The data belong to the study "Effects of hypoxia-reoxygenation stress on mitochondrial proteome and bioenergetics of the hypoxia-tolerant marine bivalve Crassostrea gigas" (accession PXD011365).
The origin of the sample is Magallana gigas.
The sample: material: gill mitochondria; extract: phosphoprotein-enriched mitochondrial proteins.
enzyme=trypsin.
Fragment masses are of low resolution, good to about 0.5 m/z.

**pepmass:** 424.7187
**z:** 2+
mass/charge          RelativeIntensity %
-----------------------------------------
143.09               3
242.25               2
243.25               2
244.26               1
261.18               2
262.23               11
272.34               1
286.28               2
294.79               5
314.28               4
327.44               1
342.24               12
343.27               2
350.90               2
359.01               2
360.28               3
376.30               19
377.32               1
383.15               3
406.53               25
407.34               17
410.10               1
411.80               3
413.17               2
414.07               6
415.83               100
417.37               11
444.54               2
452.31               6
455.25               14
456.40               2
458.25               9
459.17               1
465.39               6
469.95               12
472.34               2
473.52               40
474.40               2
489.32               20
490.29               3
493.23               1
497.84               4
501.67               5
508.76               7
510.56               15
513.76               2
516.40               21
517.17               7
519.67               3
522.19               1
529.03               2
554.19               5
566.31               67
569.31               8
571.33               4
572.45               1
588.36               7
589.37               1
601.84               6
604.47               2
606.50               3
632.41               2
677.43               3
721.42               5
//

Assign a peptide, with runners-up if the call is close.
EMVLNSR - 95%

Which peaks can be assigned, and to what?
[(262.23, "y2"), (294.79, "y5^2+"), (342.24, "b3-H2O"), (376.30, "y3"), (377.32, "y3 isotope"), (415.83, "prec-H2O^2+"), (455.25, "b4-H2O"), (456.40, "b4-H2O isotope"), (489.32, "y4"), (490.29, "y4 isotope"), (569.31, "b5-H2O"), (571.33, "y5-NH3"), (572.45, "y5-NH3 isotope"), (588.36, "y5"), (589.37, "y5 isotope")]

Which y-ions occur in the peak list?
y2, y3, y4 and y5.